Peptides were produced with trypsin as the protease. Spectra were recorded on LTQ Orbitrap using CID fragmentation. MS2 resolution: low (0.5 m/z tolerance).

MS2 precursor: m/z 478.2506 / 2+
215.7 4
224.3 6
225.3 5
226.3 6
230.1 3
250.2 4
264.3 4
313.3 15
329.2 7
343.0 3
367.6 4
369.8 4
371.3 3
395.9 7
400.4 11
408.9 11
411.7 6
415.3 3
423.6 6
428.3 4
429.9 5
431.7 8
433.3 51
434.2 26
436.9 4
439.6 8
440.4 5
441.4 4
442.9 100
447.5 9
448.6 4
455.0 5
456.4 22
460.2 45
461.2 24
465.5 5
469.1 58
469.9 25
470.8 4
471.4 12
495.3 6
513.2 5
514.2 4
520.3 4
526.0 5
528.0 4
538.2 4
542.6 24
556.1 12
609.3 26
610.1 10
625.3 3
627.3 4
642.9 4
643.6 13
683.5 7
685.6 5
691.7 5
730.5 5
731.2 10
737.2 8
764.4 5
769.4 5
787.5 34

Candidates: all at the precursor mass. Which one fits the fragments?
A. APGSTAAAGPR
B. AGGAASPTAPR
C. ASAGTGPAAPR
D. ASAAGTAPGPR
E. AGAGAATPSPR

The answer is A. Compare the matched b and y ions: 12 for A, 3 for B, 4 for C, 4 for D and 2 for E.

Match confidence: secure
Assignments: 226.3 b3, 313.3 b4, 329.2 y3, 400.4 y4, 442.9 y10++, 469.1 precursor-H2O++, 471.4 y5, 542.6 y6, 609.3 b8-H2O, 643.6 y7, 730.5 y8, 787.5 y9